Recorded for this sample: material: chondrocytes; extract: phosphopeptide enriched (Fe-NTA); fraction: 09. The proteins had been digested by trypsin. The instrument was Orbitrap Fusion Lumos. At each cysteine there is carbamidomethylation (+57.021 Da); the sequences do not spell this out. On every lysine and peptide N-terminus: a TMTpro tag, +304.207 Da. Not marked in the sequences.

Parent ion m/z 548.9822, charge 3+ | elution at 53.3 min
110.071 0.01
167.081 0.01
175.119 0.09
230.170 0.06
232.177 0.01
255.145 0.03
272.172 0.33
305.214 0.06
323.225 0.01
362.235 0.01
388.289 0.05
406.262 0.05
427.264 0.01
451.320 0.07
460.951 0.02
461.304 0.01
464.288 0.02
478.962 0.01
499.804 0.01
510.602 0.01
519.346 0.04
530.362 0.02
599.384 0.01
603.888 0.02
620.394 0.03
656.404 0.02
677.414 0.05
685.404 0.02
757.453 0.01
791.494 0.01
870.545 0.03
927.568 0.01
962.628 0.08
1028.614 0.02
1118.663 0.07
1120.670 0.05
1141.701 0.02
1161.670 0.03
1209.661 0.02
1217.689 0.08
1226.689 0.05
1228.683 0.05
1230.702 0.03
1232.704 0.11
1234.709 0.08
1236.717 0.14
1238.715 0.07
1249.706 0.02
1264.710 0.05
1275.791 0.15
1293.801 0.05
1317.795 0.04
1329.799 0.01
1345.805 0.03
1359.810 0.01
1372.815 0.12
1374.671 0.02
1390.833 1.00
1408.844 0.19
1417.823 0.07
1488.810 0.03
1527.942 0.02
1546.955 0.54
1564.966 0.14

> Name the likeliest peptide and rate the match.
TLTGPKS[+79.9663]PR (almost certain)

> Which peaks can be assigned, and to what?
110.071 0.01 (?)
167.081 0.01 (?)
175.119 0.09 (y1)
230.170 0.06 (?)
232.177 0.01 (?)
255.145 0.03 (y2-NH3)
272.172 0.33 (y2)
305.214 0.06 (tag ion)
323.225 0.01 (?)
362.235 0.01 (?)
388.289 0.05 (?)
406.262 0.05 (b1)
427.264 0.01 (?)
451.320 0.07 (?)
460.951 0.02 (?)
461.304 0.01 (?)
464.288 0.02 (y6-H3PO4²⁺)
478.962 0.01 (?)
499.804 0.01 (?)
510.602 0.01 (?)
519.346 0.04 (b2)
530.362 0.02 (?)
599.384 0.01 (?)
603.888 0.02 (b6²⁺)
620.394 0.03 (b3)
656.404 0.02 (?)
677.414 0.05 (b4)
685.404 0.02 (?)
757.453 0.01 (?)
791.494 0.01 (?)
870.545 0.03 (y5-H3PO4)
927.568 0.01 (y6-H3PO4)
962.628 0.08 (?)
1028.614 0.02 (y7-H3PO4)
1118.663 0.07 (?)
1120.670 0.05 (?)
1141.701 0.02 (y8-H3PO4)
1161.670 0.03 (?)
1209.661 0.02 (?)
1217.689 0.08 (?)
1226.689 0.05 (?)
1228.683 0.05 (?)
1230.702 0.03 (?)
1232.704 0.11 (?)
1234.709 0.08 (?)
1236.717 0.14 (?)
1238.715 0.07 (?)
1249.706 0.02 (?)
1264.710 0.05 (?)
1275.791 0.15 (b7-H3PO4)
1293.801 0.05 (?)
1317.795 0.04 (?)
1329.799 0.01 (?)
1345.805 0.03 (?)
1359.810 0.01 (?)
1372.815 0.12 (?)
1374.671 0.02 (?)
1390.833 1.00 (?)
1408.844 0.19 (?)
1417.823 0.07 (?)
1488.810 0.03 (?)
1527.942 0.02 (?)
1546.955 0.54 (?)
1564.966 0.14 (?)

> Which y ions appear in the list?
y1 and y2.

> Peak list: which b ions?
b1, b2, b3, b4 and b6.

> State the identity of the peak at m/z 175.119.
mz=175.119; ion=y1; description=the last residue (R), charge 1+